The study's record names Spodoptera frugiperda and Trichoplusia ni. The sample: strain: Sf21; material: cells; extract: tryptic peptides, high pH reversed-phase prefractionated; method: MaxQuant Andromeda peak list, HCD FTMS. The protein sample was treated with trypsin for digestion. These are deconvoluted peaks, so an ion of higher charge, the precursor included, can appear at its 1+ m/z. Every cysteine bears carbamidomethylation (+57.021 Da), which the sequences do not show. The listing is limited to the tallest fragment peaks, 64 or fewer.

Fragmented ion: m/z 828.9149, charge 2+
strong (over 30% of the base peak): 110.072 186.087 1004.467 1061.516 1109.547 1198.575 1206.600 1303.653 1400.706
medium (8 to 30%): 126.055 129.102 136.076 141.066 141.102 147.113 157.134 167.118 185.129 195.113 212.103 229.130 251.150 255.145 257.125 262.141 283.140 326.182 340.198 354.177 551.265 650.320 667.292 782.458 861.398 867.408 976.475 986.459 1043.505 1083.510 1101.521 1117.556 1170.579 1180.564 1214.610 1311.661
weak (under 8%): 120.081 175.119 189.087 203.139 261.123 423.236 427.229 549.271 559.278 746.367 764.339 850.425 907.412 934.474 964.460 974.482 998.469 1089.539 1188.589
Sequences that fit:
- GGAAPPPPELDDLSHLA | 99%
Elemental formula: C73H113N19O25 | Calculated mass: 1655.8155 Da | Error: -0.2 ppm | Bond coverage: 8 of 16 | Precursor neutral mass: 1655.815 Da | Stretches of unproven order: G1-A3, P8-L13, L16-A17
Labelled peaks: 110.072 is Imm-H, 167.118 is int. PP-CO, 185.129 is y2-H2O+, 186.087 is b3+, 195.113 is int. PP, 203.139 is y2+, 229.130 is a4+, 251.150 is int. HL, 257.125 is b4+, 326.182 is a5+, 340.198 is y3+, 354.177 is b5+, 427.229 is y4+, 667.292 is int. PPELDD, 1109.547 is y10+, 1188.589 is y11-H2O+, 1206.600 is y11+, 1303.653 is y12+, 1400.706 is y13+